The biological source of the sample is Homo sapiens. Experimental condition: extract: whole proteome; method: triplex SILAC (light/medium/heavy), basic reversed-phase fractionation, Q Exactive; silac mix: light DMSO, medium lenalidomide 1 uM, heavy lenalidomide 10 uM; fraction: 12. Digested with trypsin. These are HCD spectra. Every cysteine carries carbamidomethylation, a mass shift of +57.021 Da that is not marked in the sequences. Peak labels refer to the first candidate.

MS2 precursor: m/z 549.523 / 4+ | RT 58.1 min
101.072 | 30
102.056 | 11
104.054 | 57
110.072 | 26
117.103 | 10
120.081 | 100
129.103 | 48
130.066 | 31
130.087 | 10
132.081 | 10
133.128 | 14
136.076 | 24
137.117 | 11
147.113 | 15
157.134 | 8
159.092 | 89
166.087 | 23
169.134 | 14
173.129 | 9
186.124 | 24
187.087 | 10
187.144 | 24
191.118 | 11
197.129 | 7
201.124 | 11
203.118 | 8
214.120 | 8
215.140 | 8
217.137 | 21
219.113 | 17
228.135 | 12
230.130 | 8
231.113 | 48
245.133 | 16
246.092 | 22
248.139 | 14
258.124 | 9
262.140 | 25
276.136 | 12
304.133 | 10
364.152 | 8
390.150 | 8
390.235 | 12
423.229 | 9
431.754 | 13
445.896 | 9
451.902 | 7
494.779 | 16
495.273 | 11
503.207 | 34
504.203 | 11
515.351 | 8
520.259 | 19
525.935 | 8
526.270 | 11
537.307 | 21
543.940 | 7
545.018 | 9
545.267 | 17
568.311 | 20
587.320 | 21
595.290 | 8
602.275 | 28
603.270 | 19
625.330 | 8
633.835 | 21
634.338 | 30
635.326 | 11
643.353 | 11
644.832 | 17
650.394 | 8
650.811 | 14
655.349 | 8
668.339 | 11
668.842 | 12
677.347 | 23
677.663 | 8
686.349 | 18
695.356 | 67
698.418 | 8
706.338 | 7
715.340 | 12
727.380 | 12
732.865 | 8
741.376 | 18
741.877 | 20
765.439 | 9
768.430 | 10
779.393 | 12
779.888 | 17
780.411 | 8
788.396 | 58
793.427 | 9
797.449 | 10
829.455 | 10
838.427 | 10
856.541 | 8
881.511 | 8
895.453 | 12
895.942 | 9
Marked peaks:
147.11,y1
262.14,y2
390.24,y3
537.31,y4
650.39,y5
587.32,y9++
644.83,y10++
695.36,y11++
788.40,y12++
525.94,y12+++
276.14,b2
129.10,y1-H2O
130.09,y1-NH3
686.35,y11-H2O++
779.39,y12-H2O++
779.89,y12-NH3++
258.12,b2-H2O
390.15,b3-NH3
503.21,b4-H2O
602.28,b5-H2O
101.07,a1
248.14,a2
545.02,prec-H2O++++
545.27,prec-NH3++++
186.12,internal-NV-CO
214.12,internal-NV
246.09,internal-MN
102.06,imm. E
104.05,imm. M
110.07,imm. H
120.08,imm. F
159.09,imm. W
526.27,y12+++ isotope
Candidate sequences: {"QFMNVWTDHEKEIFKDK": "99%"}
Modifications: none
Elemental formula: C100H147N25O29S
Matched intensity: 50%
Cleavages seen: 10 of 16